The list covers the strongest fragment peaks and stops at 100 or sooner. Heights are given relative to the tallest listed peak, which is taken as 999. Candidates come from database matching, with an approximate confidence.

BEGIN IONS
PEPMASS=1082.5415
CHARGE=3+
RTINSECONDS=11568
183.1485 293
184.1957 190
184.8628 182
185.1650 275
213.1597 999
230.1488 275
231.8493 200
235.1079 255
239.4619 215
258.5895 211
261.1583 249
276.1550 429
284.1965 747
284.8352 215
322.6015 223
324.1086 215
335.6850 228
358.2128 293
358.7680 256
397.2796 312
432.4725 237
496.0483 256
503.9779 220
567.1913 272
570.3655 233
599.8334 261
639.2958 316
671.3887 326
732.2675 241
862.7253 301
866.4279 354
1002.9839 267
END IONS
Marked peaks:
276.1550,y2 +KE
639.2958,y5 +DFT
866.4279,y7 +NI
213.1597,b2 +IV
284.1965,b3 +A
397.2796,b4 +L
185.1650,a2
358.2128,int PIF
Rank 1: IVALPIFLAGM[Oxidation]ESTGASFDSGWLNIDFTKE
Confidence: weak, 60%
Observed mass: 3244.603 Da

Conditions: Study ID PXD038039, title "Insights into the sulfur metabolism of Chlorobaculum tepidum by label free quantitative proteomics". This one is from Chlorobaculum tepidum TLS. Conditions of this sample: material: whole cell lysate; time: 40 hours post incubation. Proteolysis was carried out with trypsin. The fragmentation method was HCD.